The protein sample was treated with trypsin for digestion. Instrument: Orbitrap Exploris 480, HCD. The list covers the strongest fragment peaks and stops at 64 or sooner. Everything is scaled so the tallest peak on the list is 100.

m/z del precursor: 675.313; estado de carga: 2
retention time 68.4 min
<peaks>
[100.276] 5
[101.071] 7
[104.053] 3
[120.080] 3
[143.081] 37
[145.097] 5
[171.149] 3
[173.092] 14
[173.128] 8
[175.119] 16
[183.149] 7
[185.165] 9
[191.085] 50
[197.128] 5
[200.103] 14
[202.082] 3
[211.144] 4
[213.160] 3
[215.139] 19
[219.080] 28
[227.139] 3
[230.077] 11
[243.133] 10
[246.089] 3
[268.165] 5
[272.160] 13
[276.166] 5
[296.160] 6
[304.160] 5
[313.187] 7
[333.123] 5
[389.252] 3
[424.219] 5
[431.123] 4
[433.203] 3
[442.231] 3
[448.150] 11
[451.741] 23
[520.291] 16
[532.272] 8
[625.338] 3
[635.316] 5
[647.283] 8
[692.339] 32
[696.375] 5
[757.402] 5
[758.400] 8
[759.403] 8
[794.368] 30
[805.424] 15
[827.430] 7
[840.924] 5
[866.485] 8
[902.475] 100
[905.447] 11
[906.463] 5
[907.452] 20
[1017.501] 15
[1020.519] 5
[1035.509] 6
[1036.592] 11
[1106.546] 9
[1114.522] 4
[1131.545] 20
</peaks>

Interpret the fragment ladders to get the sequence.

From precursor m/z 675.313 and charge 2+, the neutral mass comes to 1348.611 Da.

Series: y; read from: C-terminus; start: water plus a proton (19.018):
y1 175.119: +156.101 = R
y2 276.166: +101.047 = T
y3 389.252: +113.086 = L/I
y4 520.291: +131.039 = M
y5 635.316: +115.025 = D
y6 692.339: +57.023 = G
y7 805.424: +113.085 = L/I
y8 902.475: +97.051 = P
y9 1017.501: +115.026 = D
y10 1131.545: +114.044 = N
From the last y ion up to MH+: 218.07 = a gap that fits A + M(+15.99), or M + S (order open)

The b series is read from the N-terminus and starts from a proton (1.007):
b2 219.080: +218.073 = a gap that fits A + M(+15.99), or M + S (order open)
b3 333.123: +114.043 = N
b4 448.150: +115.027 = D

So far the sequence reads [218.073]NDPLGDMLTR, with masses in place of the unread parts. Mass does not tell L from I, so L stands for either.

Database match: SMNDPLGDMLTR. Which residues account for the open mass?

- SM: calculated 218.073, observed 218.073
The whole peptide comes to 1348.612 Da, against 1348.611 measured.

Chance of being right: 0.99
Fragment ions: 104.053 (immonium M), 175.119 (y1), 183.149 (internal PL-CO), 191.085 (a2), 197.128 (internal LT-H2O), 202.082 (internal ND-CO), 211.144 (internal PL), 215.139 (internal LT), 219.080 (b2), 230.077 (internal ND), 246.089 (internal MN), 268.165 (internal PLG), 276.166 (y2), 333.123 (b3), 389.252 (y3), 431.123 (b4-NH3), 448.150 (b4), 451.741 (y8++), 520.291 (y4), 635.316 (y5), 692.339 (y6), 805.424 (y7), 902.475 (y8), 1017.501 (y9), 1114.522 (y10-NH3), 1131.545 (y10)
Probably co-isolated: ELAQIFDVEER, 2+, precursor 674.84. Ions: 243.133 (b2), 304.160 (y2), 433.203 (y3), 442.231 (b4), 532.272 (y4), 794.368 (y6), 907.452 (y7), 1035.509 (y8), 1106.546 (y9)